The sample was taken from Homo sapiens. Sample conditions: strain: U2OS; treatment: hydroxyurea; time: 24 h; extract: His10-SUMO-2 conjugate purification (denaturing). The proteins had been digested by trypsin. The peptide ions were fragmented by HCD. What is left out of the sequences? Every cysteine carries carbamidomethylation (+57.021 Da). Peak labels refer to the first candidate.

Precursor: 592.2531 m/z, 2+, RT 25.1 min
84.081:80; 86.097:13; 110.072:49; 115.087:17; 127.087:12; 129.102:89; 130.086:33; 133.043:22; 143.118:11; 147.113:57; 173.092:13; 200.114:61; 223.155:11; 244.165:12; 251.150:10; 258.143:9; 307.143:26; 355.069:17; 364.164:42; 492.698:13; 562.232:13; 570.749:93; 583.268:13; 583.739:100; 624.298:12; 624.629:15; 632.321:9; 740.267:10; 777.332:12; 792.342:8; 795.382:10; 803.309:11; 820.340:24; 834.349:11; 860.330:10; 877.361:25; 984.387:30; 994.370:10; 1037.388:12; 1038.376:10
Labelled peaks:
* 84.081 = immonium K-NH3
* 129.102 = y1-H2O
* 130.086 = y1-NH3
* 133.043 = immonium C(cam)
* 147.113 = y1
* 200.114 = b1
* 307.143 = y2
* 364.164 = y3
* 492.698 = y8++
* 562.232 = y5-H2O
* 583.739 = precursor-NH3++
* 740.267 = y6
* 792.342 = a6
* 803.309 = b6-NH3
* 820.340 = b6
* 860.330 = b7-NH3
* 877.361 = b7
* 984.387 = y8
* 1037.388 = b8
Assignment: [Carbamyl]-RPFCSEGCK (0.99)
PTMs: carbamylation on the N-terminus
Molecular formula: C47H74N16O16S2
Calculated monoisotopic mass: 1182.4910 Da
Precursor error: +0.5 ppm
Cleavages seen: 5 of 8
Protein: Zinc finger MYM-type protein 2 (ZMYM2, Q9UBW7)
Residues whose order the peaks leave open: P2-F3, C4-E6